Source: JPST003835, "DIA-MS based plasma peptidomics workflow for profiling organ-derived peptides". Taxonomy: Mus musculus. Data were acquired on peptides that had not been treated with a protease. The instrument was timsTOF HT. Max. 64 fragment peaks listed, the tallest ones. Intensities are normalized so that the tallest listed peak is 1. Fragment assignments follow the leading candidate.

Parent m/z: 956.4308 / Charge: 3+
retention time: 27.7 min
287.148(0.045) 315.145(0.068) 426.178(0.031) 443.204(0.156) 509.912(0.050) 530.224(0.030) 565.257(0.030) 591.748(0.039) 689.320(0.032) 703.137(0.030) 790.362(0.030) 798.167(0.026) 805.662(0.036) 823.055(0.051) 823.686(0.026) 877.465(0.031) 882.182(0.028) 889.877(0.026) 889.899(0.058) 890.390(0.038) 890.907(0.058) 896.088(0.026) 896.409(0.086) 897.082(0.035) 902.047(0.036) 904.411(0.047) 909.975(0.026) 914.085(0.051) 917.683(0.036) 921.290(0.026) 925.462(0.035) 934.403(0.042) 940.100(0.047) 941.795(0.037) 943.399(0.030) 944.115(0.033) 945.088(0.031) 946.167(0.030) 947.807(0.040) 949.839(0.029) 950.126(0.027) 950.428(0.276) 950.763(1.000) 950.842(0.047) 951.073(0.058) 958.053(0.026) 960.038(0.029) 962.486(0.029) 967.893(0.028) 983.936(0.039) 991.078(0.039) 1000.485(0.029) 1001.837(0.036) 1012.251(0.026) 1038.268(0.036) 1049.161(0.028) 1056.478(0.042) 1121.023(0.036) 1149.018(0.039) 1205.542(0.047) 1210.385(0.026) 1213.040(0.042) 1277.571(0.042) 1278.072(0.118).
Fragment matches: 530.224 [y4] | 591.748 [y9(2+)] | 889.899 [y14(2+)] | 1056.478 [y16(2+)] | 1149.018 [y18(2+)] | 1213.040 [y19(2+)] | 315.145 [b2] | 443.204 [b3] | 426.178 [b3-17] | 287.148 [a2] | 950.428 [p-18(3+)] | 950.763 [p-17(3+)]
Proposed peptide: QWQQGQFWGQKPWSQHYHQGYY
Certainty: high, 90%
Mods: none; Elemental formula: C136H171N37O34; Theoretical neutral mass: 2866.2789 Da; Bonds covered: 7 of 21; Protein match: Heterogeneous nuclear ribonucleoprotein U (Hnrnpu, Q8VEK3); Neutral mass: 2866.271 Da; Order taken from the database: Q1-W2, G5-Q6, F7-W8, G9-W13, S14-H18, Q19-Y22